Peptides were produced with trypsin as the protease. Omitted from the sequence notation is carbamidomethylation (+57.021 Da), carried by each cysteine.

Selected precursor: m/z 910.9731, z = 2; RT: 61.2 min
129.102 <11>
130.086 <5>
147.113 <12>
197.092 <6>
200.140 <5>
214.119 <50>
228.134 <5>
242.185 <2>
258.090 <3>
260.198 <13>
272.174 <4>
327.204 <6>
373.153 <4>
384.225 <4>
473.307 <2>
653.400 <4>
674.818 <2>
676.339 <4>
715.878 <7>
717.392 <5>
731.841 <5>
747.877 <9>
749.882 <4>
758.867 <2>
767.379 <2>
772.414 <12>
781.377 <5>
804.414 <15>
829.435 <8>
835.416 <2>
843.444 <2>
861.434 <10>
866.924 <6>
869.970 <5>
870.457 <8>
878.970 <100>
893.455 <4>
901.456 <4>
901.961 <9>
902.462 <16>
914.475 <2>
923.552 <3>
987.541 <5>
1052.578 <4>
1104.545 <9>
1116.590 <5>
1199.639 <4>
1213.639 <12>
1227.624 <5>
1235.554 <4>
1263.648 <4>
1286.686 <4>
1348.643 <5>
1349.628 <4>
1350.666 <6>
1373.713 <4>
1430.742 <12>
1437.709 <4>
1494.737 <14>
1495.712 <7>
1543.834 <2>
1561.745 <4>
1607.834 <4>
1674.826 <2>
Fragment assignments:
ion	m/z
y1	147.113
y2	260.198
y4	473.307
y6	717.392
y8	987.541
y9	1116.590
y10	1263.648
y11	1350.666
y12	1437.709
y13	1494.737
y13(2+)	747.877
y14	1607.834
y14(2+)	804.414
y15(2+)	861.434
b2	214.119
b3	327.204
b4	384.225
b10	1104.545
b12	1348.643
b12(2+)	674.818
b13(2+)	731.841
b14	1561.745
b14(2+)	781.377
b15	1674.826
y1-18	129.102
y1-17	130.086
y2-18	242.185
y6-64	653.400
y11-64	1286.686
y12-64	1373.713
y13-64	1430.742
y13-64(2+)	715.878
y14-64	1543.834
y14-64(2+)	772.414
y15-64(2+)	829.435
b2-17	197.092
p-64(2+)	878.970
p-18(2+)	901.961
p-17(2+)	902.462
internal NI-28	200.140
internal NI	228.134
What it could be:
#1 VNIGSSFENRPM[Oxidation]NVLK (99%)
Mods: oxidation on M12 | Elemental formula: C78H129N23O25S | Precursor mass error: +3.6 ppm | Bond coverage: 13 of 15 | Protein: Carboxypeptidase A2 (CPA2, P48052) | Position in protein: 147-162 | Protein's organism: Homo sapiens